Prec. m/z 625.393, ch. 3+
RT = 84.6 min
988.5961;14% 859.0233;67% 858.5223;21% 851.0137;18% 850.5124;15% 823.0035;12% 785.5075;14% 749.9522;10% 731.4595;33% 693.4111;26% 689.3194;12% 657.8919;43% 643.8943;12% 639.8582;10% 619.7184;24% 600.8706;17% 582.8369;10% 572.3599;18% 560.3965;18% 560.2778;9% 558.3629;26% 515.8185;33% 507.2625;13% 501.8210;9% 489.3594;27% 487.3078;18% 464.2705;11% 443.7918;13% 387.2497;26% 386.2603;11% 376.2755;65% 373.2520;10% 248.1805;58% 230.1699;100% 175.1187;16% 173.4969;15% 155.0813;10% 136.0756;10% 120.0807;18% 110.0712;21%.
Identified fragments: y(1) = 376.28 | y(2) = 489.36 | y(3) = 560.40 | y(5) = 731.46 | y(8) = 988.60 | b(3)^2 = 387.25 | b(4)^2 = 443.79 | b(5)^2 = 487.31 | b(6)^2 = 515.82 | b(7)^2 = 572.36 | b(8)^2 = 600.87 | b(9)^2 = 657.89 | b(10)^2 = 693.41 | b(11)^2 = 749.95 | parent-NH3^3 = 619.72 | whole tag = 230.17
Peptide candidates:
1) [+229.1629]-GK[+229.1629]ELSGLGNALK[+229.1629] (99%)
Chemical formula: C75[13C]12H151N18[15N]3O23
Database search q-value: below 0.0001
From protein: Very long-chain specific acyl-CoA dehydrogenase, mitochondrial (ACADVL, A0A0B8RTA8)
Organism: Sus scrofa
Measured neutral mass: 1873.157 Da

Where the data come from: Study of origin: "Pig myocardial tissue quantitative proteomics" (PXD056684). The sample under study is from Sus scrofa domesticus. Experimental condition: strain: Large White; material: myocardial tissue. Protein digestion was performed with trypsin. Spectra were recorded on Orbitrap Fusion using HCD fragmentation.